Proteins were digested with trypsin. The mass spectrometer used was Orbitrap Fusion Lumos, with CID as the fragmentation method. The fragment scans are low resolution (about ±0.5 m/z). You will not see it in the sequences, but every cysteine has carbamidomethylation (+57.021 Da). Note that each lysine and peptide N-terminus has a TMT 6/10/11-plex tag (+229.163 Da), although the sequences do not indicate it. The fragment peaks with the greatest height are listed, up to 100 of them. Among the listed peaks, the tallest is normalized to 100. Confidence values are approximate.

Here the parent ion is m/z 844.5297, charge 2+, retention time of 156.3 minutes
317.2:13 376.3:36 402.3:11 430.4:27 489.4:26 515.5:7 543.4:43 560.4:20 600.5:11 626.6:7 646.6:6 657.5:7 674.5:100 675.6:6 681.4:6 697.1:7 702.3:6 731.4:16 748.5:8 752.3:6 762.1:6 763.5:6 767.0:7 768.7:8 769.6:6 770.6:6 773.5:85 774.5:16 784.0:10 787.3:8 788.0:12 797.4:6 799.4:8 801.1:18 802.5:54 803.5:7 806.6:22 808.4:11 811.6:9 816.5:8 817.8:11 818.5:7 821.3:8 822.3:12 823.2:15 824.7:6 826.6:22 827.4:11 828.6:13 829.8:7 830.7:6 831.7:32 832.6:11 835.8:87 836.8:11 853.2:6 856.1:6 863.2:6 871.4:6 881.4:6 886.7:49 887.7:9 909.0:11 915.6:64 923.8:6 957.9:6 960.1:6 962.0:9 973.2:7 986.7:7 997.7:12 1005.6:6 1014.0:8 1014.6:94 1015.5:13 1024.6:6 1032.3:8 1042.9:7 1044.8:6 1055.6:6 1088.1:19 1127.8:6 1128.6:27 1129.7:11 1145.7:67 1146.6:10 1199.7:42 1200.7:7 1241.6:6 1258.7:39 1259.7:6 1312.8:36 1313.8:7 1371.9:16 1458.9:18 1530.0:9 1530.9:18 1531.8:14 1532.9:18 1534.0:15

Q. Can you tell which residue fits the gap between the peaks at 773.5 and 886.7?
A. Between the peaks lies a gap of 113.2, matching leucine or isoleucine (L/I), for which the residue mass is 113.1.

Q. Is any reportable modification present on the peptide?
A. No reportable modification.

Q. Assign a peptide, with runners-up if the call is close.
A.
1) SIIMQIVNALK | 0.99

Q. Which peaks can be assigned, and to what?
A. 376.3 (y(1)) | 489.4 (y(2)) | 560.4 (y(3)) | 674.5 (y(4)) | 773.5 (y(5)) | 886.7 (y(6)) | 1014.6 (y(7)) | 1145.7 (y(8)) | 1258.7 (y(9)) | 1371.9 (y(10)) | 317.2 (b(1)) | 430.4 (b(2)) | 543.4 (b(3)) | 802.5 (b(5)) | 915.6 (b(6)) | 1128.6 (b(8)) | 1199.7 (b(9)) | 1312.8 (b(10)) | 402.3 (a(2)) | 515.5 (a(3)) | 646.6 (a(4)) | 986.7 (a(7)) | 997.7 (b(7)-17 or y(7)-17) | 835.8 (precursor-18^2) | 675.6 (y(4)+i) | 774.5 (y(5)+i) | 803.5 (b(5)+i) | 887.7 (y(6)+i) | 1015.5 (y(7)+i) | 1129.7 (b(8)+i) | 1146.6 (y(8)+i) | 1200.7 (b(9)+i) | 1259.7 (y(9)+i) | 1313.8 (b(10)+i)